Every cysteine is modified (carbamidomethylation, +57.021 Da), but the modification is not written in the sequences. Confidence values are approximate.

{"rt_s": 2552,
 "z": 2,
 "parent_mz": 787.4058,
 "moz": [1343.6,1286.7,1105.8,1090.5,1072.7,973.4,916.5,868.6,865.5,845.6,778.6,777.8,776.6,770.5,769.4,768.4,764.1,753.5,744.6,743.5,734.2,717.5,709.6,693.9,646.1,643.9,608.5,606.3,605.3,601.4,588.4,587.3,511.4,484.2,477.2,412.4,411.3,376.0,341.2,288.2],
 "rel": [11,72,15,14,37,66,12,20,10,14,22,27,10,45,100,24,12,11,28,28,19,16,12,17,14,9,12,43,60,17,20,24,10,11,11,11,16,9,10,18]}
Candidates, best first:
  MVGDVVGAQAYASTAK(+6.02): very strong
Modifications: a heavy SILAC label on K16 | Monoisotopic mass: 1572.7913 Da | Mass error: +3.6 ppm | Explained intensity: 30% | Bonds covered: 7 of 15 | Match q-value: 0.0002 | Taxon: Mus musculus | Precursor neutral mass: 1572.797 Da | Order taken from the database: M1-V2, D4-V5, A10-K16
Fragment annotation:
b3 288.2
b5-H2O 484.2
b6 601.4
y13++ 643.9
y7 717.5
y8 845.6
y9 916.5
y10 973.4
y11 1072.7
y13 1286.7
y14 1343.6

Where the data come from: In terms of species, the sample is from Mus musculus. The sample: strain: TtT/GF; material: cultured cells; silac mix: vehicle (light) and TGFβ (heavy); fraction: fraction 7. The protease here was trypsin. Mass spectrometer used: LTQ Orbitrap. Expect fragment mass errors of up to 0.5 m/z.